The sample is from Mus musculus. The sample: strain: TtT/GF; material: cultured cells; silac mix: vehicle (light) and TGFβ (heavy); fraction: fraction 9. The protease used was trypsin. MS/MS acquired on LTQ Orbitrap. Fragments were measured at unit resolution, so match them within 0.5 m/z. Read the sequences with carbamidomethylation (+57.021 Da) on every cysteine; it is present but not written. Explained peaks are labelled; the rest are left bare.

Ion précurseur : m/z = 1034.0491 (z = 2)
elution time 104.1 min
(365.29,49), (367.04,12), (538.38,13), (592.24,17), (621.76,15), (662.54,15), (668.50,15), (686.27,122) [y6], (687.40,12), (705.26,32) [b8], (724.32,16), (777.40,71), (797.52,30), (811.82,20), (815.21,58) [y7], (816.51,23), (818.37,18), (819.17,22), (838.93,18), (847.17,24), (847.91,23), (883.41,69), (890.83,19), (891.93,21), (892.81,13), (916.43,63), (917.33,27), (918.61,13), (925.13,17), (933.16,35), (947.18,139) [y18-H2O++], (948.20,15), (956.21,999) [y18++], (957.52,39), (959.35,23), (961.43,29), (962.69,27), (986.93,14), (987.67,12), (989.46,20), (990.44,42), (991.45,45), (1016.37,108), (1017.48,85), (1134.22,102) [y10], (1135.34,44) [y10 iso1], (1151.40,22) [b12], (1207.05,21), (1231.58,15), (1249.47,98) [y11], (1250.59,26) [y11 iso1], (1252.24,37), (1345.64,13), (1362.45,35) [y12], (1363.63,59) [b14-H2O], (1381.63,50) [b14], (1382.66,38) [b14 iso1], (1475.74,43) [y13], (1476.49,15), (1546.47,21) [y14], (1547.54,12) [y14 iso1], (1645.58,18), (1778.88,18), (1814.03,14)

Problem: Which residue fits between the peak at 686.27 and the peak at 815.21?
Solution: Observed 128.94, residue mass 129.04, matched to glutamate (E).

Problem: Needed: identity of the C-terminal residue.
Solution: It is lysine (K).

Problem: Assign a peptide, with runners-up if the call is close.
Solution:
* GVPPAVALLDFATEPYHAAK, 99%

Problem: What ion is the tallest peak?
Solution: Ion: y18++. m/z: 956.21. Corresponds to the last 18 residues (PPAVALLDFATEPYHAAK), charge 2+.

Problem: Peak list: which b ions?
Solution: b8, b12 and b14.